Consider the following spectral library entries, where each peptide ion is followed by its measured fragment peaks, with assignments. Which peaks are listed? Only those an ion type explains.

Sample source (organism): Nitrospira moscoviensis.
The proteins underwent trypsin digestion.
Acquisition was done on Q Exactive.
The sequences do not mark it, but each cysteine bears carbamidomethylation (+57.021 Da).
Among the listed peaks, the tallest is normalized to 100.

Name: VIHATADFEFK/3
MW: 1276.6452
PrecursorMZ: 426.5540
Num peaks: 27
102.055 14 immonium E
110.071 46 immonium H
120.080 100 immonium F
129.102 40 y(1)-H2O
130.086 21 y(1)-NH3
147.112 35 y(1)
185.164 10 a(2)
252.648 4 b(5)-H2O++
276.170 5 y(2)-H2O
294.180 38 y(2)
310.150 5 y(8)+++
322.185 7 int IHA
350.217 19 b(3)
392.143 4 int DFE
421.253 6 b(4)
423.225 8 y(3)
504.293 41 b(5)-H2O
522.301 11 b(5)
533.251 3 y(9)++
570.290 12 y(4)
575.326 3 b(6)-H2O
593.335 6 b(6)
685.311 8 y(5)
708.366 4 b(7)
756.353 4 y(6)
857.400 3 y(7)
928.434 4 y(8)
Probability correct: 99%

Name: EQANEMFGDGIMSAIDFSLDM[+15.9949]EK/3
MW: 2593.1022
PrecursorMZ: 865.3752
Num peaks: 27
212.102 23 y(3)++
240.097 72 b(2)-H2O
258.107 24 b(2)
258.144 25 y(2)-H2O
311.133 23 b(3)-H2O
359.192 30 y(3)-CH4SO
423.190 37 y(3)
425.178 28 b(4)-H2O
474.217 29 y(4)-CH4SO
538.215 47 y(4)
554.216 100 b(5)-H2O
572.231 24 b(5)
587.302 23 y(5)-CH4SO
651.301 26 y(5)
674.333 33 y(6)-CH4SO
685.260 33 b(6)-H2O
703.269 31 b(6)
738.330 49 y(6)
821.401 39 y(7)-CH4SO
885.395 45 y(7)
936.424 73 y(8)-CH4SO
1000.423 79 y(8)
1079.396 39 b(10)
1113.508 35 y(9)
1207.578 24 y(11)-CH4SO
1271.580 22 y(11)
1338.614 27 y(12)-CH4SO
Probability correct: 99%